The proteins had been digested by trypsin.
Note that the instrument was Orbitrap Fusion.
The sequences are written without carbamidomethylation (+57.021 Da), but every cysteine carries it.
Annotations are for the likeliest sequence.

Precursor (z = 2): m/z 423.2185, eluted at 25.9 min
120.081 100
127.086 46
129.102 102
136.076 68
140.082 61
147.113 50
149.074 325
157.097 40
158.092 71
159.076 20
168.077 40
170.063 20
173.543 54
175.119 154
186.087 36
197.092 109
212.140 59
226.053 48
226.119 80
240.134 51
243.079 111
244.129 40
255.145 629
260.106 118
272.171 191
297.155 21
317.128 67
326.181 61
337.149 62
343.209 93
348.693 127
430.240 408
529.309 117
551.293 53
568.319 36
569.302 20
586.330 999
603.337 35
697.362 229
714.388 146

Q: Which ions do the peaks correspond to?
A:
mz,ion
175.119,y(1) +R
272.171,y(2) +P
343.209,y(3) +A
430.240,y(4) +S
529.309,y(5) +V
586.330,y(6) +G
714.388,y(7) +Q
260.106,b(2) +MQ
317.128,b(3) +G
158.092,y(1)-NH3
255.145,y(2)-NH3
326.181,y(3)-NH3
568.319,y(6)-H2O
569.302,y(6)-NH3
697.362,y(7)-NH3
348.693,y(7)-H2O²⁺
243.079,b(2)-NH3
129.102,internal GV-CO
157.097,internal GV
159.076,internal SA
186.087,internal QG
226.119,internal GVS-H2O
244.129,internal GVS

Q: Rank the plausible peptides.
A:
#1 MQGVSAPR | 0.99

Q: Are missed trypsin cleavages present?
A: Zero.

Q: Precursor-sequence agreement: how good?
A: The error is -0.1 ppm relative to the theoretical m/z of 423.2185.